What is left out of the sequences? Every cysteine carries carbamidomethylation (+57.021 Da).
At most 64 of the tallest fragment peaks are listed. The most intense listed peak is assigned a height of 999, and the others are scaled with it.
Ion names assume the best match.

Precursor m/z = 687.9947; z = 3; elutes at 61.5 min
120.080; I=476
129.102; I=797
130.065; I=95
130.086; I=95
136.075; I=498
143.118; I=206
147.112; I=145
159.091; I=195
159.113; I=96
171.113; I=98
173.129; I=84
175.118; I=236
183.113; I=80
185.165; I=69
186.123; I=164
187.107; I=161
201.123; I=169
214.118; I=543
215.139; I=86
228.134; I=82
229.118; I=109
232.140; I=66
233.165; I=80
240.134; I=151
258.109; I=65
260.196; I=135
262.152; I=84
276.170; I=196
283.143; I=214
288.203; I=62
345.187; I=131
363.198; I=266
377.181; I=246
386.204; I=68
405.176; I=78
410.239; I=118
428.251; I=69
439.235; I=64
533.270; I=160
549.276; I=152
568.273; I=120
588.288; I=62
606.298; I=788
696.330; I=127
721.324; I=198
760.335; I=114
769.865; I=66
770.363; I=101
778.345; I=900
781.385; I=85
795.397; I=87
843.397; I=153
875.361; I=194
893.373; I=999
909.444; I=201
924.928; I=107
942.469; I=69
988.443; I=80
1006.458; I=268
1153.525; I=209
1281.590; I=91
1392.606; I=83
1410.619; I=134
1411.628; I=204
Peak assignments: 120.080 (F immonium), 136.075 (Y immonium), 159.091 (W immonium), 175.118 (y1), 186.123 (a2), 201.123 (int LD-CO), 214.118 (b2), 229.118 (int LD), 258.109 (int EQ), 262.152 (y2), 276.170 (int FK), 345.187 (y3-H2O), 363.198 (y3), 377.181 (b3), 386.204 (int KEQ), 405.176 (int EQF), 439.235 (int YFK), 533.270 (int FKEQ), 549.276 (y4), 568.273 (int YFKE), 588.288 (y5-H2O), 606.298 (y5), 721.324 (y6), 760.335 (y7-H2O), 769.865 (y13 2+), 770.363 (y13 2+ M+1), 778.345 (y7), 781.385 (b6), 843.397 (y14 2+), 875.361 (y8-H2O), 893.373 (y8), 909.444 (b7), 924.928 (y15 2+), 988.443 (y9-H2O), 1006.458 (y9), 1153.525 (y10), 1281.590 (y11), 1392.606 (y12-H2O), 1410.619 (y12), 1411.628 (y12 M+1)
Peptide call: [+43.0058]-AVYFKEQFLDGDGWTSR (confidence 99%)
Elemental formula: C94H132N24O29 | Bond coverage: 15 of 16 | Protein match: Calreticulin (CALR, P27797) | Species: Homo sapiens | Residues whose order the peaks leave open: A1-V2

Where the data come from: The sample was prepared from Homo sapiens. Experimental condition: clinical group: histologically normal; time: fetal; material: testis; extract: basic reversed-phase peptide fractionation; method: basic reversed-phase fractionation, LTQ Orbitrap Elite; fraction: 12. Fragmentation mode: HCD.